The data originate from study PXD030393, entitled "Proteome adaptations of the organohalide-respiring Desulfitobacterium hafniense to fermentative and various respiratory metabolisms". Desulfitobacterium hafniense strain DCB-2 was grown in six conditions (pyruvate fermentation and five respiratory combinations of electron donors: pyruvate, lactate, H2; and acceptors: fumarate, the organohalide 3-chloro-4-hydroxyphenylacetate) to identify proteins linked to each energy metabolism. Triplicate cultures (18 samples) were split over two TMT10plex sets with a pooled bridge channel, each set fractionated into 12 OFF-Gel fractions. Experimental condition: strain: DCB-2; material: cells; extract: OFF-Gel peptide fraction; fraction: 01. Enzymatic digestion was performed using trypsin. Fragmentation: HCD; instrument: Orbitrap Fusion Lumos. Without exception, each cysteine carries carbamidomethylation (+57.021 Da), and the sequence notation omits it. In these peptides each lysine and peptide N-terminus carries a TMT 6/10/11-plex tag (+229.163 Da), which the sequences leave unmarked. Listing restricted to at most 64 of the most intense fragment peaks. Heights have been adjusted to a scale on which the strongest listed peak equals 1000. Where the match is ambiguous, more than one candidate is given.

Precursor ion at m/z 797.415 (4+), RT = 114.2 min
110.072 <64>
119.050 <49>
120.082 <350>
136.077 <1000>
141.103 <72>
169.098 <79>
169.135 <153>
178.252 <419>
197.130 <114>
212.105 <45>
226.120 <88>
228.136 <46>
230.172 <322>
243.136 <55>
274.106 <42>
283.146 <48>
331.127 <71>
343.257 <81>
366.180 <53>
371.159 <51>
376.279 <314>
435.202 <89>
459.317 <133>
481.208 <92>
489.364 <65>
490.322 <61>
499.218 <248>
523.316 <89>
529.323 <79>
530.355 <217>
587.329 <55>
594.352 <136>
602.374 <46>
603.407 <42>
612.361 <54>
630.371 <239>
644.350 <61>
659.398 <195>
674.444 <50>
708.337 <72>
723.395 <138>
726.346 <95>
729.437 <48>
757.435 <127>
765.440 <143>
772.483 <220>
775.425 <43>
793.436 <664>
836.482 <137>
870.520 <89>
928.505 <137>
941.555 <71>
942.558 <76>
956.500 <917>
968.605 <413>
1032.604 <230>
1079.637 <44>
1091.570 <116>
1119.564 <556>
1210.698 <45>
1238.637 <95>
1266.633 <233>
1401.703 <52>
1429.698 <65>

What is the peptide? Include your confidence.
LGETYYYFYPAGTGDVQPVLEAM[Oxidation]K (0.99)

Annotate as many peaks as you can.
376.279	y1
523.316	y2
594.352	y3
723.395	y4
836.482	y5
1032.604	y7
343.257	b1
529.323	b3
630.371	b4
793.436	b5
956.500	b6
1119.564	b7
1266.633	b8
1429.698	b9
459.317	y2-CH4SO
530.355	y3-CH4SO
659.398	y4-CH4SO
772.483	y5-CH4SO
968.605	y7-CH4SO
612.361	b4-H2O
775.425	b5-H2O
602.374	a4
765.440	a5
928.505	a6
1091.570	a7
1238.637	a8
1401.703	a9
141.103	int. PA-CO
169.098	int. PA
169.135	int. PV-CO
197.130	int. PV
226.120	int. QP
228.136	int. VQ
243.136	int. LE
274.106	int. TGD
331.127	int. GTGD
499.218	int. PAGTGD
120.082	Imm-F
136.077	Imm-Y
230.172	cleaved tag

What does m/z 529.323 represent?
Identity of m/z 529.323: b3 - the first 3 residues (LGE), charge 1+.

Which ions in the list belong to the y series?
y1, y2, y3, y4, y5 and y7.

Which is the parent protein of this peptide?
Phosphatidylglycerol lysyltransferase C-terminal domain-containing protein (Dhaf_2382, B8FTH7), residues 58 to 81.

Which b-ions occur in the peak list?
b1, b3, b4, b5, b6, b7, b8 and b9.